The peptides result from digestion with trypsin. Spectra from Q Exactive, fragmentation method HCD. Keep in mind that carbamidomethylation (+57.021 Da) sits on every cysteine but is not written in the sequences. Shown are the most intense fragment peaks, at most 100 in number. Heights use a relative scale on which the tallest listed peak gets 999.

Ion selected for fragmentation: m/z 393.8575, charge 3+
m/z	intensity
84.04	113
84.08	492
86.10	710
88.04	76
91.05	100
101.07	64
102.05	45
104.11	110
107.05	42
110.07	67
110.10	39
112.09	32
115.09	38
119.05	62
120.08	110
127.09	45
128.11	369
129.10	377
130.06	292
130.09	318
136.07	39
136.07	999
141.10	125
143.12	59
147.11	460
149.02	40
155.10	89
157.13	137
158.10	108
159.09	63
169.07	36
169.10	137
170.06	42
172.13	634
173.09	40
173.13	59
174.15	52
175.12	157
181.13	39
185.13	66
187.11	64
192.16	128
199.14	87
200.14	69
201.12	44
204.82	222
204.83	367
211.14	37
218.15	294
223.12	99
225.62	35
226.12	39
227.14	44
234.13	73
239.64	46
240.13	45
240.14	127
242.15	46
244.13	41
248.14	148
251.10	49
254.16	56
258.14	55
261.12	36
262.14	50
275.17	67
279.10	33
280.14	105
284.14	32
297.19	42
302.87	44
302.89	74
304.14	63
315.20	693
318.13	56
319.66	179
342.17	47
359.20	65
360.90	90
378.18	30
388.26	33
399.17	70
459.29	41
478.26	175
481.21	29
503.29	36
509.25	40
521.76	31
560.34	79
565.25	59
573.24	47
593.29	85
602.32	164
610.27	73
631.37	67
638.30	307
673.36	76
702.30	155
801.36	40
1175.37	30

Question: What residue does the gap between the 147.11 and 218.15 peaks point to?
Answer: Gap: 71.04 | Match: alanine (A) | Residue mass: 71.04

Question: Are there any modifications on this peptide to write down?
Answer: Yes, it carries oxidation on M1.

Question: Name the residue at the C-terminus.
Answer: Lysine [K].

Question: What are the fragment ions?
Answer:
  147.11 y1
  218.15 y2
  315.20 y3
  158.10 y3++
  478.26 y4
  239.64 y4++
  593.29 y5
  304.14 b2
  702.30 b5
  129.10 y1-H2O
  130.09 y1-NH3
  200.14 y2-H2O
  201.12 y2-NH3
  297.19 y3-H2O
  240.14 b2-CH4SO
  638.30 b5-CH4SO
  801.36 b6-CH4SO
  399.17 int. PWD
  84.08 Imm-K-NH3
  88.04 Imm-D
  112.09 Imm-R-NH3
  136.07 Imm-Y
  159.09 Imm-W

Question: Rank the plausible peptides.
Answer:
1. M(ox)RPWDYPAK: 99%

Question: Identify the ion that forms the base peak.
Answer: m/z 136.07 corresponds to Imm-Y, i.e. the immonium ion of tyrosine.

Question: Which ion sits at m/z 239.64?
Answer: The signal at m/z 239.64 is annotated y4++: the last 4 residues (YPAK), charge 2+.

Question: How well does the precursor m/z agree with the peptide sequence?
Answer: Theoretical m/z 393.8587; mass error -3.0 ppm.